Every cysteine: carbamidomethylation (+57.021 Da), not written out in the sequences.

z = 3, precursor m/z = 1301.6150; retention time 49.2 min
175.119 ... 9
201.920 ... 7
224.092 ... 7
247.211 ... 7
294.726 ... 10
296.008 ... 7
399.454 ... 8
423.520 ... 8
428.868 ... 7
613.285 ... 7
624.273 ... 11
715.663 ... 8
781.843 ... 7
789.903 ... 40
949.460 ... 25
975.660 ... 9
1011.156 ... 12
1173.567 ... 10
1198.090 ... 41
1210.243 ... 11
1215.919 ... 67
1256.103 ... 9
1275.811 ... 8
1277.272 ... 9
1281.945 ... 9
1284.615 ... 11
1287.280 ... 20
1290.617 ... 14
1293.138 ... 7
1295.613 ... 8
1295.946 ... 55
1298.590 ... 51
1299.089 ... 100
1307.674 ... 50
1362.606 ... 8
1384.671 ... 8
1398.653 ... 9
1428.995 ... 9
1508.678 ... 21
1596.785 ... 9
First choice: AADGLWEEHRVEDVATPEGFDRDPELVQAFYNAR
Chance of being right: 0.60
Measured neutral mass: 3901.823 Da
Interpreted peaks: y1 at 175.119, y13^2+ at 789.903, y16^2+ at 949.460, y21^2+ at 1198.090, y31^3+ at 1215.919, parent-H2O^3+ at 1295.613, parent-NH3^3+ at 1295.946, b23^2+ at 1298.590, b23^2+ isotope at 1299.089, y11 at 1307.674, b13 at 1508.678

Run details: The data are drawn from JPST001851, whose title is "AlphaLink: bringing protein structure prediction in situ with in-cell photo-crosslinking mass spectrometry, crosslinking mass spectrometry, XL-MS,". Biological source: Escherichia coli. Experimental condition: run type: fraction series; strain: K12; material: cells; treatment: photo-leucine labelling and in-cell UV crosslinking; dose: 0.75 mM photo-leucine; time: 22 h growth; medium: M9 minimal medium with 0.2% glucose; extract: membrane fraction, crosslinked peptides enriched by SCX and SEC; fraction: SCX20_SEC6. Digestion enzyme: trypsin. Which instrument? Orbitrap Fusion Lumos.